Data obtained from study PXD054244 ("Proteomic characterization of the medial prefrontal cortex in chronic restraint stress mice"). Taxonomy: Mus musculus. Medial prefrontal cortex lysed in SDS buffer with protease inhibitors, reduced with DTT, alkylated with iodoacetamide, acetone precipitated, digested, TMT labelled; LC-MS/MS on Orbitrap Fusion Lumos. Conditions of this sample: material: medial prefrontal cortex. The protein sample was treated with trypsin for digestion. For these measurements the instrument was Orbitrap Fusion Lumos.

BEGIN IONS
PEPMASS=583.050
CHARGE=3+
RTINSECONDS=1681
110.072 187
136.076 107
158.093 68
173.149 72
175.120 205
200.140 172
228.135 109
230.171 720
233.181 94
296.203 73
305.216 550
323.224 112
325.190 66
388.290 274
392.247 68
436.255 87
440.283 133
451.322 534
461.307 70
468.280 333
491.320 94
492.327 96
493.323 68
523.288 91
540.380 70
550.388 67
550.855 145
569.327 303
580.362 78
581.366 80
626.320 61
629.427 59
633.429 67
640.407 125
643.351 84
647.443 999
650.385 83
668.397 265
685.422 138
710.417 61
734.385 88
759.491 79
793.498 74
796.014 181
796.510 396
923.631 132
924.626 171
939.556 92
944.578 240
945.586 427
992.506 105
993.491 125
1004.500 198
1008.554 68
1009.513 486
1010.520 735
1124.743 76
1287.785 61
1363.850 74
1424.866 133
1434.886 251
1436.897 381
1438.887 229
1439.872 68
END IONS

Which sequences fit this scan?
(tmtpro)-YTVK(tmtpro)PVK(tmtpro)
Confidence: confident

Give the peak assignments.
647.443 [y3] | 305.216 [cleaved tag] | 451.322 [y1] | 468.280 [b1] | 569.327 [b2] | 668.397 [b3] | 550.855 [b4^2] | 440.283 [a1] | 640.407 [a3] | 136.076 [imm. Y] | 650.385 [b3-H2O] | 540.380 [y4^2] | 633.429 [int TVK(tmtpro)] | 550.388 [y2]